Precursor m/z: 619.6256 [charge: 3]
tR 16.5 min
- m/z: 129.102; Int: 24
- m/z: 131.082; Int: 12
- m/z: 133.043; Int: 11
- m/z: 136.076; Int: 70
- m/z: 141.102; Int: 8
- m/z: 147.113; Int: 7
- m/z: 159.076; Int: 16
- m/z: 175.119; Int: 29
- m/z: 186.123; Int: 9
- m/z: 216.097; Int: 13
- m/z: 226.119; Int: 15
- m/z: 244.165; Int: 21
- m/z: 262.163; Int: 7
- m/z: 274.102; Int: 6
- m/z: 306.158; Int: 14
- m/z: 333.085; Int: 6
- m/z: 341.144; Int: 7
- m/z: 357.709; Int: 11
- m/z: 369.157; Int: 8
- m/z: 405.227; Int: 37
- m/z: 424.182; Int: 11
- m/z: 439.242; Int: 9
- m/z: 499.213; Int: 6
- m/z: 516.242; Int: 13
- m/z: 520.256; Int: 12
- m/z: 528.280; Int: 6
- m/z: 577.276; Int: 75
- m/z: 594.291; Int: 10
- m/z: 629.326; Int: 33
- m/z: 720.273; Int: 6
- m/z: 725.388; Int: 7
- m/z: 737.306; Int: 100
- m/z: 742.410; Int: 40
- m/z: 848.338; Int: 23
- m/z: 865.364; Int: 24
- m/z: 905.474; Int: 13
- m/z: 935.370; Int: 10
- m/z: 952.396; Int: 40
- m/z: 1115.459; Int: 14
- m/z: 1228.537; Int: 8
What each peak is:
* 175.119 = y1
* 306.158 = y2
* 405.227 = y3
* 520.256 = y4
* 577.276 = y5
* 737.306 = y6
* 369.157 = y6^2
* 865.364 = y7
* 952.396 = y8
* 1115.459 = y9
* 1228.537 = y10
* 159.076 = b1
* 216.097 = b2
* 516.242 = b5
* 629.326 = b6
* 742.410 = b7
* 905.474 = b8
* 720.273 = y6-NH3
* 848.338 = y7-NH3
* 424.182 = y7-H2O^2
* 935.370 = y8-NH3
* 499.213 = b5-NH3
* 725.388 = b7-NH3
* 131.082 = a1
* 186.123 = GK internal
* 333.085 = C[Carbamidomethyl]GD internal
* 133.043 = immonium C(cam)
* 136.076 = immonium Y
Match: [Carbamidomethyl]-TGDGKILYSQC[Carbamidomethyl]GDVMR
How sure: 0.60
Next best: TGDGK[Carbamidomethyl]ILYSQC[Carbamidomethyl]GDVMR 0.15
Precursor neutral mass: 1855.855 Da

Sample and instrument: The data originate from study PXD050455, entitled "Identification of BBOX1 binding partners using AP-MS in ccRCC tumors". Biological source: Homo sapiens. The sample: material: cell-derived xenograft tumor; extract: HA-agarose immunoprecipitate, tryptic digest. The protease used was trypsin. The mass spectrometer used was Q Exactive HF, with HCD as the fragmentation method.